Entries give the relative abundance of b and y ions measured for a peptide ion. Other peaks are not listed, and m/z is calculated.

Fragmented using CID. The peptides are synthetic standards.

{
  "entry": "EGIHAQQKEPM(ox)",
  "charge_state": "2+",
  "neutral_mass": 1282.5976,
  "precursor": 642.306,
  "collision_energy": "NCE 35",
  "peakList": [[263.106, 100, "y(2)"], [437.214, 11, "b(4)"], [492.732, 61, "y(8)^2"], [508.251, 11, "b(5)"], [511.257, 11, "b(9)^2"], [520.244, 22, "y(4)"], [549.274, 11, "y(9)^2"], [559.783, 22, "b(10)^2"], [577.785, 56, "y(10)^2"], [636.310, 6, "b(6)"], [764.369, 11, "b(7)"], [847.398, 22, "y(7)"], [892.464, 22, "b(8)"], [1021.506, 39, "b(9)"], [1118.559, 11, "b(10)"]]
}

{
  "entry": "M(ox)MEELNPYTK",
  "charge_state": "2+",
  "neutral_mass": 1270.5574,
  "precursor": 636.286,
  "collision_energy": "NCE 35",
  "peakList": [[248.160, 12, "y(2)"], [279.083, 27, "b(2)"], [408.126, 31, "b(3)"], [432.727, 8, "y(7)^2"], [497.248, 4, "y(8)^2"], [508.277, 100, "y(4)"], [537.168, 31, "b(4)"], [622.320, 73, "y(5)"], [650.252, 19, "b(5)"], [735.404, 46, "y(6)"], [764.295, 38, "b(6)"], [864.446, 81, "y(7)"], [993.489, 96, "y(8)"], [1024.411, 12, "b(8)"], [1124.529, 8, "y(9)"], [1125.459, 12, "b(9)"]]
}

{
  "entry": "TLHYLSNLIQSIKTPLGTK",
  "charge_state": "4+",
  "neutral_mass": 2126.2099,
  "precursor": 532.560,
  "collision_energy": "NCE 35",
  "peakList": [[215.139, 2, "b(2)"], [258.134, 2, "b(4)^2"], [305.182, 3, "y(3)"], [314.676, 4, "b(5)^2"], [315.531, 2, "y(9)^3"], [352.198, 3, "b(3)"], [358.192, 5, "b(6)^2"], [372.734, 2, "y(7)^2"], [395.912, 5, "y(11)^3"], [415.214, 5, "b(7)^2"], [418.266, 2, "y(4)"], [429.276, 4, "y(8)^2"], [433.606, 10, "y(12)^3"], [471.756, 25, "b(8)^2"], [472.792, 19, "y(9)^2"], [500.631, 12, "y(14)^3"], [504.624, 13, "b(13)^3"], [515.261, 31, "b(4)"], [536.822, 4, "y(10)^2"], [570.658, 3, "b(15)^3"], [592.327, 2, "b(10)^2"], [593.364, 100, "y(11)^2"], [608.352, 2, "b(16)^3"], [616.366, 7, "y(6)"], [627.359, 3, "b(17)^3"], [628.345, 15, "b(5)"], [635.843, 2, "b(11)^2"], [638.367, 15, "y(17)^3"], [649.906, 35, "y(12)^2"], [661.042, 6, "b(18)^3"], [676.061, 5, "y(18)^3"], [692.385, 3, "b(12)^2"], [706.927, 14, "y(13)^2"], [715.377, 7, "b(6)"], [744.461, 3, "y(7)"], [750.443, 11, "y(14)^2"], [756.433, 2, "b(13)^2"], [806.956, 1, "b(14)^2"], [829.420, 8, "b(7)"], [857.545, 1, "y(8)"], [942.504, 6, "b(8)"]]
}